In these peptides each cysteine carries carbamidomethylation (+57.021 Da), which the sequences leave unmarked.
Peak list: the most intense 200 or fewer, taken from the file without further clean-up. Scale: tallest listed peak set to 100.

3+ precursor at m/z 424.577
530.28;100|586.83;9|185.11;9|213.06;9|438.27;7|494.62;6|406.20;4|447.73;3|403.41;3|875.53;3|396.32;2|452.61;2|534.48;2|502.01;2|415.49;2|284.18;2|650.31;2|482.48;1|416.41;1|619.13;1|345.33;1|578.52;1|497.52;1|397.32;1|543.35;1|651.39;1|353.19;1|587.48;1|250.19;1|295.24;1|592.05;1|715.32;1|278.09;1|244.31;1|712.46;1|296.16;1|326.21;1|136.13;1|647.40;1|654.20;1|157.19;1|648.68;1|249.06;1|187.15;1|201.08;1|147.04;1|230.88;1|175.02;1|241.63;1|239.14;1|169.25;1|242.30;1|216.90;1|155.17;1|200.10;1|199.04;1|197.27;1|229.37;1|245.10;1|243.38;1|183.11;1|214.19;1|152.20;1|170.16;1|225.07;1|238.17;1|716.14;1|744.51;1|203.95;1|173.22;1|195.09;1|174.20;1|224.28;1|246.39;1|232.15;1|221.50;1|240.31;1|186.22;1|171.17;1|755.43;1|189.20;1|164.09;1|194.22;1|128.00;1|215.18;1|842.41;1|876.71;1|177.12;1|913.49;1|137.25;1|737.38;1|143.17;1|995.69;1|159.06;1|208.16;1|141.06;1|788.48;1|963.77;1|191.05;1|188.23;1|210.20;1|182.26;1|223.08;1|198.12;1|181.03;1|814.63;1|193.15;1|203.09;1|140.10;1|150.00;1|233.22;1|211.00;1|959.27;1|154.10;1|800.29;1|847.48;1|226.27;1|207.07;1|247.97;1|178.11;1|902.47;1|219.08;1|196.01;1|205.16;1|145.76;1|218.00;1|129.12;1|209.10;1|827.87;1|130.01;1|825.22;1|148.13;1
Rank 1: VLAIYMVHPTK [99%]
Calculated mass: 1270.7108 Da; Intensity explained: 72%; Backbone bonds with an ion: 4 of 10; Residues the ladder does not order: Y5-K11
Peak labels:
185.11  a(2)
213.06  b(2)
438.27  y(7)++
494.62  y(8)++
530.28  y(9)++
586.83  y(10)++
875.53  y(7)
876.71  y(7) M+1

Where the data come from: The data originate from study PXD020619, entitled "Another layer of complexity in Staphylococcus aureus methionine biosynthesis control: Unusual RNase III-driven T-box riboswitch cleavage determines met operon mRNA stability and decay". The sample derives from Staphylococcus aureus subsp. aureus str. Newman. Sample details: strain: Newman; material: cells; medium: chemically defined medium without methionine; treatment: methionine addition after methionine deprivation; dose: 10 mM methionine. Protein cleavage by trypsin. Low-resolution MS/MS; allow 0.5 m/z on fragment masses.